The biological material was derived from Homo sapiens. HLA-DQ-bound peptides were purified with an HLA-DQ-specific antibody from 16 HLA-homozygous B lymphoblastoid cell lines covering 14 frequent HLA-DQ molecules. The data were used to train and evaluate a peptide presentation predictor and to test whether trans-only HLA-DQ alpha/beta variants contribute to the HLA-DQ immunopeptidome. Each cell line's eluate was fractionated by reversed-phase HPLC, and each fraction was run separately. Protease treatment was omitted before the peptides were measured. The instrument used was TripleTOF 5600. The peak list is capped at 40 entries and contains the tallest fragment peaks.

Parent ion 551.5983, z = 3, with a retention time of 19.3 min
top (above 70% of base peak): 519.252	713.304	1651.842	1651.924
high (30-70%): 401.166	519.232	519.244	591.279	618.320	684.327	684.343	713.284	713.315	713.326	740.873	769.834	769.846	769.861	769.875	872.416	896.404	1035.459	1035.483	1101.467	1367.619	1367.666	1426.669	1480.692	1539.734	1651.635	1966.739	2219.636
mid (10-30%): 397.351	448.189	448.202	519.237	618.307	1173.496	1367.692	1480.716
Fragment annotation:
  448.202 y4
  519.244 y5
  618.307 y6
  896.404 y8
  1367.619 y12
  684.327 y12++
  1480.716 y13
  740.873 y13++
  401.166 b4
  872.416 b8
  1035.459 b9
Sequence: GDLDEVKDYVAKGED [0.99]
Elemental formula: C70H109N17O29; Calculated mass: 1651.7577 Da; Error: +9.3 ppm; Share of listed intensity explained: 23%; Bonds covered: 8 of 14; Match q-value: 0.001; Protein match: Myotrophin (MTPN, P58546); Residues: 13-27; Species: Homo sapiens; Residues the ladder does not order: G1-D2, E5-K7, K12-D15